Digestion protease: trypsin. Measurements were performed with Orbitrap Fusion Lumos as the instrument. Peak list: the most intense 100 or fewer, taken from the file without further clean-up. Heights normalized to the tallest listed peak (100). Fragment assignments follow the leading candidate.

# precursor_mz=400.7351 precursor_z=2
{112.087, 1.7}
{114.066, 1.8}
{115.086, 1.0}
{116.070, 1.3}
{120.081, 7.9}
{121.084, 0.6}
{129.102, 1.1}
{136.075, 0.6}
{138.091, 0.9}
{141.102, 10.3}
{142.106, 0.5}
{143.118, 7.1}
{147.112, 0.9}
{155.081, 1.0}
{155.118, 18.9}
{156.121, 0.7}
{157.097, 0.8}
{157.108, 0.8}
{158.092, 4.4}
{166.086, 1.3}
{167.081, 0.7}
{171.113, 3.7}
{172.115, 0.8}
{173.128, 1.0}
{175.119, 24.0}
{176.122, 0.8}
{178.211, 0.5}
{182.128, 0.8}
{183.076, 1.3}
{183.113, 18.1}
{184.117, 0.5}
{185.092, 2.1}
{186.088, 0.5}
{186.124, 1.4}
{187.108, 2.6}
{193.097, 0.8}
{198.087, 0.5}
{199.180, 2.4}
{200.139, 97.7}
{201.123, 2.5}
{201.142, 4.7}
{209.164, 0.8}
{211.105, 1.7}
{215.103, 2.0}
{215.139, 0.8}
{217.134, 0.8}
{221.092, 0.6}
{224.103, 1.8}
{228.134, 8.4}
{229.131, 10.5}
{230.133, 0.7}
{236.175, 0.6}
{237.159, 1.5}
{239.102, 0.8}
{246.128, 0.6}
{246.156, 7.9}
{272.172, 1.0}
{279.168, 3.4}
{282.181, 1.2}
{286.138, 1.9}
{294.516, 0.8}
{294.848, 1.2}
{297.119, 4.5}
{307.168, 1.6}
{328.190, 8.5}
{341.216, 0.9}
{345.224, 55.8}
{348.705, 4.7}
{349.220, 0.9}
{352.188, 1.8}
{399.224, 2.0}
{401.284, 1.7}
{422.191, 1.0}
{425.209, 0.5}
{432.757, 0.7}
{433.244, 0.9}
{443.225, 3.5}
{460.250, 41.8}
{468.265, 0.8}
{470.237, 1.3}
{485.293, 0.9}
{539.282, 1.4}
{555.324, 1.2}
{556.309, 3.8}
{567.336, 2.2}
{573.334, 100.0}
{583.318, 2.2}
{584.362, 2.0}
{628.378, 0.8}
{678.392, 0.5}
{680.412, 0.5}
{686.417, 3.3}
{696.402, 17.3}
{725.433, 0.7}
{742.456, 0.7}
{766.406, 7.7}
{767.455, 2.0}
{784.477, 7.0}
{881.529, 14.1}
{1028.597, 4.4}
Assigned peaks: y_1 175.119, y_2 246.156, y_3 345.224, y_4 460.250, y_5 573.334, y_6 686.417, b_2 228.134, b_3 341.216, y_1-H2O 157.108, y_1-NH3 158.092, y_2-NH3 229.131, y_4-NH3 443.225, y_5-H2O 555.324, y_5-NH3 556.309, b_2-NH3 211.105, a_2 200.139, int. VA-CO 143.118, int. VA 171.113, int. DV-CO 187.108, int. DV 215.103, int. DVA 286.138, int. LDVA 399.224, imm. R-NH3 112.087, int. VA M+1 172.115, y_1 M+1 176.122, a_2 M+1 201.142, y_2-NH3 M+1 230.133
Suggested sequence: NILDVAR
Match probability: 50%
Alternative assignments: NLLDVAR 50%
These differ only by I and L, which have the same mass.
Measured neutral mass: 799.456 Da